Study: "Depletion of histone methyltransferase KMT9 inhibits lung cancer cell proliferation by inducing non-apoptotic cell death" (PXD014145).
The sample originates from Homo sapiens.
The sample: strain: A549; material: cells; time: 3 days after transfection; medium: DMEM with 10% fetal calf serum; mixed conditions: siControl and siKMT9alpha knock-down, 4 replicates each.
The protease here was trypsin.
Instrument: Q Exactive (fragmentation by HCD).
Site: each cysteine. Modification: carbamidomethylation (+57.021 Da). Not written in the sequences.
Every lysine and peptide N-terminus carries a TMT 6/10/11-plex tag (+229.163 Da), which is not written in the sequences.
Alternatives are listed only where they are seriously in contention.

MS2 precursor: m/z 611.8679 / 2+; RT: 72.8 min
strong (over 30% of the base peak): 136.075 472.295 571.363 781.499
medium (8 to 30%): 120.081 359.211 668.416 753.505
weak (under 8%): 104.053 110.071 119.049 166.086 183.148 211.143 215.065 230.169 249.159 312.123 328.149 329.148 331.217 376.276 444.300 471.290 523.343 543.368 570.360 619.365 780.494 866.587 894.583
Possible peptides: {"ELVPLLYF": 0.99}
Monoisotopic mass: 1221.7212 Da
Precursor error: +0.0 ppm
Matched intensity: 91%
Cleavages seen: 7 of 7
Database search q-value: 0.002
From protein: Protein virilizer homolog (VIRMA, Q69YN4)
Location: 344-351
Precursor neutral mass: 1221.721 Da
Termini: one end was not made by the enzyme
Fragment matches: 120.081 (immonium F); 136.075 (immonium Y); 166.086 (y1); 183.148 (internal PL-CO); 211.143 (internal PL); 230.169 (cleaved tag); 329.148 (y2); 331.217 (a1); 359.211 (b1); 444.300 (a2); 472.295 (b2); 543.368 (a3); 571.363 (b3); 668.416 (b4); 753.505 (a5); 781.499 (b5); 866.587 (a6); 894.583 (b6)